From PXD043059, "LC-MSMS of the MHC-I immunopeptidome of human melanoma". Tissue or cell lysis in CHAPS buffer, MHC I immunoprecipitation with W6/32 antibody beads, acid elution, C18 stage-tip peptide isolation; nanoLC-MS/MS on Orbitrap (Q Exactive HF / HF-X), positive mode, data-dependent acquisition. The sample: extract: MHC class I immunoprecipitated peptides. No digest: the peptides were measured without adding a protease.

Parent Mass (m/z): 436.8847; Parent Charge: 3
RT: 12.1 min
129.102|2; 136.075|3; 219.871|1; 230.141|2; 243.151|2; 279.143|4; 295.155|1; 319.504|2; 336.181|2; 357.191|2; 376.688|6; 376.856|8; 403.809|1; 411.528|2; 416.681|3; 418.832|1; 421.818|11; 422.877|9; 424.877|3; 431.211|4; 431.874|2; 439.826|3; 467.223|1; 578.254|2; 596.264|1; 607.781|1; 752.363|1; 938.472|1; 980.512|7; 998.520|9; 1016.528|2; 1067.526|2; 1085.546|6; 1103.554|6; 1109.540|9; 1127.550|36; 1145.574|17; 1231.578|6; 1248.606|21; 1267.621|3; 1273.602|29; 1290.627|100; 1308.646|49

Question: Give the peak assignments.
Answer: 467.223 y3 +REY, 596.264 y4 +E, 752.363 y5 +R, 376.688 y5++, 279.143 b4++, 357.191 b5++ +R, 998.520 b7 +ER, 1127.550 b8 +E, 578.254 y4-H2O, 980.512 b7-H2O, 1109.540 b8-H2O, 431.211 precursor-NH3+++, 136.075 imm. Y

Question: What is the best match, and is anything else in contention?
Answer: RERDREREY
Match probability: 0.99

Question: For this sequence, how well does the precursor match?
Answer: By calculation the m/z is 436.8850, which means an error of -0.6 ppm.